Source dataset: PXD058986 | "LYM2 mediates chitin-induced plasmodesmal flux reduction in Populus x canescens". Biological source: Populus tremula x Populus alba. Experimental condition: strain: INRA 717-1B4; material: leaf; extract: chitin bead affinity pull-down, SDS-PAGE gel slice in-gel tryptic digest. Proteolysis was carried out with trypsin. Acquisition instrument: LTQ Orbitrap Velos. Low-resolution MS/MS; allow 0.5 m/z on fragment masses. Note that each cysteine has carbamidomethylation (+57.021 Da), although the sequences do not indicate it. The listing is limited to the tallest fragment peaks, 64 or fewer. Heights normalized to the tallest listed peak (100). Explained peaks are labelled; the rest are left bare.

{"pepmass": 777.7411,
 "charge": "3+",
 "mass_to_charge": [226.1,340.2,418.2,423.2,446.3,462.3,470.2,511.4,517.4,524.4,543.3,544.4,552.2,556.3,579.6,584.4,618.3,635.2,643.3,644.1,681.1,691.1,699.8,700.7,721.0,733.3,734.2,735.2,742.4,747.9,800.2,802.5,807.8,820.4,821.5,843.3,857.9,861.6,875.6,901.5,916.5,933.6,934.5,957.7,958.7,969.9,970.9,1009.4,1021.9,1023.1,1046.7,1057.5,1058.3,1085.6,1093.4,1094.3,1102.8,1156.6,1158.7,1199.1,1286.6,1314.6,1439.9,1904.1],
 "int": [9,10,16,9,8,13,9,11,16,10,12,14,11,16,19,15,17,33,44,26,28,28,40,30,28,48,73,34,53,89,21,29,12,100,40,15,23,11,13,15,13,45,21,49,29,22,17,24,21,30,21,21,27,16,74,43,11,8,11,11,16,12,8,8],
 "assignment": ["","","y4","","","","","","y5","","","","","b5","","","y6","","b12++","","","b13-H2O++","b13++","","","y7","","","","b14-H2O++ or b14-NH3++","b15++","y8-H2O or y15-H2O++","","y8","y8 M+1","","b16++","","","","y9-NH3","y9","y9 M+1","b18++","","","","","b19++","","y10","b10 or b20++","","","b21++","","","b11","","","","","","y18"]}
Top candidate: SNEPKPGFISVEILSDTVEAAK
Confidence: 99%
Could also be: -
Matched intensity: 50% | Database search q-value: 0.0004 | Protein: CHD2 (POPTR_010G011900, B9HXS9) | Protein positions: 82-103 | Precursor neutral mass: 2330.201 Da | Order not fixed by the main ion series: S1-P4, P6-V11